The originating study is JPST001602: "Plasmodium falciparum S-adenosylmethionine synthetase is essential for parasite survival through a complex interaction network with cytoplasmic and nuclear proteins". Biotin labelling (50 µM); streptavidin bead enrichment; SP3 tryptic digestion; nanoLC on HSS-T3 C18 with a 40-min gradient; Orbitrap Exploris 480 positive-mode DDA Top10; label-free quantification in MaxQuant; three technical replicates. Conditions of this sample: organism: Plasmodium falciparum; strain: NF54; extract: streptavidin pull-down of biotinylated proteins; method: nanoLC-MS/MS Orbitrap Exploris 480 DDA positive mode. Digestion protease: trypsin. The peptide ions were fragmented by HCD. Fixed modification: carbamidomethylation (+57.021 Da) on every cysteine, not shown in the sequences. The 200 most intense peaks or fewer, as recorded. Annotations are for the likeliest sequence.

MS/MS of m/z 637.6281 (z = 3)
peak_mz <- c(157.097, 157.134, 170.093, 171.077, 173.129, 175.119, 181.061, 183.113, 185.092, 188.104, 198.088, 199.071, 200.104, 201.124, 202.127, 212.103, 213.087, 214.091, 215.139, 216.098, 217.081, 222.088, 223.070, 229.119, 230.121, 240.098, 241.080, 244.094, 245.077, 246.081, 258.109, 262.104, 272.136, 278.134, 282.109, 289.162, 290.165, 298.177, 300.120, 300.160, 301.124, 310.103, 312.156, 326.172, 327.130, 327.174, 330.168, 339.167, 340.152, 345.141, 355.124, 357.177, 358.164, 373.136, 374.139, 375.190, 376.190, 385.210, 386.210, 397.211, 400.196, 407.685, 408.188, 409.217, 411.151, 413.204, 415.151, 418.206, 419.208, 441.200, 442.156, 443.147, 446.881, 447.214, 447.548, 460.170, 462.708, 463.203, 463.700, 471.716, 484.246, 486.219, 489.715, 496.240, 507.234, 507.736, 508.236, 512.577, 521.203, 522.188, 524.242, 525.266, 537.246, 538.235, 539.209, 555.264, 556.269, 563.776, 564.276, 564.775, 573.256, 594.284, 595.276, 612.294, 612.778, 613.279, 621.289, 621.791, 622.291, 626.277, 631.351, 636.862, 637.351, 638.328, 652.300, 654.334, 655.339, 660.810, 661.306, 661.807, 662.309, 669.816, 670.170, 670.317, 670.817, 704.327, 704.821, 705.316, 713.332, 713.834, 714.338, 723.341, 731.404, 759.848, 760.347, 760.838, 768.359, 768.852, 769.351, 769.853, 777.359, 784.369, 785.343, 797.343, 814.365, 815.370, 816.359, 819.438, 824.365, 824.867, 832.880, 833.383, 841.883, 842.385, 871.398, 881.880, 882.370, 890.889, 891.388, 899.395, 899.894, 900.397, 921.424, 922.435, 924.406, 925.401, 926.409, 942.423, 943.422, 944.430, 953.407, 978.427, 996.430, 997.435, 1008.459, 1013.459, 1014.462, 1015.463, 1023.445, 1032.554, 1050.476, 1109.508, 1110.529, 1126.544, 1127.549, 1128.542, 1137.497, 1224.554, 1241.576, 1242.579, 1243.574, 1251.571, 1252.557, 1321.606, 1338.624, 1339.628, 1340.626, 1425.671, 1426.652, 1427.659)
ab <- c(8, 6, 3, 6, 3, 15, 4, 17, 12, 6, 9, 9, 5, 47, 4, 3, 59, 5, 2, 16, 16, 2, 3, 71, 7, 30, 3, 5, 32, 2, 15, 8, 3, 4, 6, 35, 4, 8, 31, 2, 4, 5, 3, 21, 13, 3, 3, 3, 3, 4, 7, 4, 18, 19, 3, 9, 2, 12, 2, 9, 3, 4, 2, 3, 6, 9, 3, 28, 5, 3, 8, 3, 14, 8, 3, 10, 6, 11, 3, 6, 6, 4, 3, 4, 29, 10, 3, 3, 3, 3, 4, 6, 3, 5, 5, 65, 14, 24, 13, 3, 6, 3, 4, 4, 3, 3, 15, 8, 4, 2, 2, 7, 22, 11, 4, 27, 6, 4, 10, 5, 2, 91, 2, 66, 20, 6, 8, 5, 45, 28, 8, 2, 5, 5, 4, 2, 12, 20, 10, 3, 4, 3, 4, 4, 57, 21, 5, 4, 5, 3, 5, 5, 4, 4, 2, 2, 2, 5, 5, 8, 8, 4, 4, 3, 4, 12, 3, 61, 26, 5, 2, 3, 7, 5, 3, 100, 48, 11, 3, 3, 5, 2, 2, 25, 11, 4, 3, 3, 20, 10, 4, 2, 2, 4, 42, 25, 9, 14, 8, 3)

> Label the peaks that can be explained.
175.119 [y1]; 289.162 [y2]; 418.206 [y3]; 555.264 [y4]; 278.134 [y4++]; 654.334 [y5]; 814.365 [y6]; 407.685 [y6++]; 942.423 [y7]; 471.716 [y7++]; 1013.459 [y8]; 507.234 [y8++]; 1126.544 [y9]; 563.776 [y9++]; 1241.576 [y10]; 621.289 [y10++]; 1338.624 [y11]; 669.816 [y11++]; 713.332 [y12++]; 777.359 [y13++]; 841.883 [y14++]; 899.395 [y15++]; 229.119 [b2]; 358.164 [b3]; 486.219 [b4]; 573.256 [b5]; 272.136 [y2-NH3]; 400.196 [y3-H2O]; 538.235 [y4-NH3]; 797.343 [y6-NH3]; 924.406 [y7-H2O]; 925.401 [y7-NH3]; 462.708 [y7-H2O++]; 463.203 [y7-NH3++]; 996.430 [y8-NH3]; 1109.508 [y9-NH3]; 1224.554 [y10-NH3]; 612.778 [y10-NH3++]; 1321.606 [y11-NH3]; 660.810 [y11-H2O++]; 661.306 [y11-NH3++]; 704.327 [y12-H2O++]; 704.821 [y12-NH3++]; 768.359 [y13-H2O++]; 768.852 [y13-NH3++]; 832.880 [y14-H2O++]; 890.889 [y15-NH3++]; 340.152 [b3-H2O]; 652.300 [b6-H2O]; 201.124 [a2]; 330.168 [a3]; 157.097 [int SP-CO]; 185.092 [int SP]; 188.104 [int QS-CO]; 198.088 [int QS-H2O]; 200.104 [int AQ]; 213.087 [int PD]; 216.098 [int QS]; 217.081 [int DE-CO]; 240.098 [int EQ-H2O]; 244.094 [int EN]; 245.077 [int DE]; 258.109 [int EQ]; 282.109 [int SPD-H2O]; 300.120 [int SPD]; 326.172 [int PDI]; 327.130 [int EQS-H2O]; 345.141 [int EQS]; 355.124 [int DEQ-H2O]; 373.136 [int DEQ]; 397.211 [int PDIA]; 413.204 [int SPDI]; 460.170 [int DEQS]; 525.266 [int PDIAQ]; 202.127 [a2 M+1]; 214.091 [int PD M+1]; 230.121 [b2 M+1]; 246.081 [int DE M+1]; 290.165 [y2 M+1]; 301.124 [int SPD M+1]; 327.174 [int PDI M+1]; 374.139 [int DEQ M+1]; 408.188 [y6++ M+1]; 419.208 [y3 M+1]; 507.736 [y8++ M+1]; 508.236 [y8++ M+2]; 556.269 [y4 M+1]; 564.276 [y9++ M+1]; 564.775 [y9++ M+2]; 613.279 [y10-NH3++ M+1]; 621.791 [y10++ M+1]; 622.291 [y10++ M+2]; 655.339 [y5 M+1]; 661.807 [y11-NH3++ M+1]; 662.309 [y11-NH3++ M+2]; 670.317 [y11++ M+1]; 670.817 [y11++ M+2]; 713.834 [y12++ M+1]; 714.338 [y12++ M+2]; 769.351 [y13-NH3++ M+1]; 769.853 [y13-NH3++ M+2]; 815.370 [y6 M+1]; 833.383 [y14-H2O++ M+1]; 842.385 [y14++ M+1]; 891.388 [y15-NH3++ M+1]; 899.894 [y15++ M+1]; 900.397 [y15++ M+2]; 926.409 [y7-NH3 M+1]; 943.422 [y7 M+1]; 944.430 [y7 M+2]; 997.435 [y8-NH3 M+1]; 1014.462 [y8 M+1]; 1015.463 [y8 M+2]; 1127.549 [y9 M+1]; 1242.579 [y10 M+1]; 1243.574 [y10 M+2]; 1339.628 [y11 M+1]; 1340.626 [y11 M+2]

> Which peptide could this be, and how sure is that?
IDEQSPDIAQCVHENR
Chance of being right: 99%
Other contenders: none close

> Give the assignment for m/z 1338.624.
mz=1338.624; ion=y11; description=the last 11 residues (PDIAQCVHENR), charge 1+

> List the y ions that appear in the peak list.
y1, y2, y3, y4, y5, y6, y7, y8, y9, y10, y11, y12, y13, y14 and y15.

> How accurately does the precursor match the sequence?
The m/z calculates to 637.6269, so the error is +1.9 ppm.

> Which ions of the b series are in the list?
b2, b3, b4 and b5.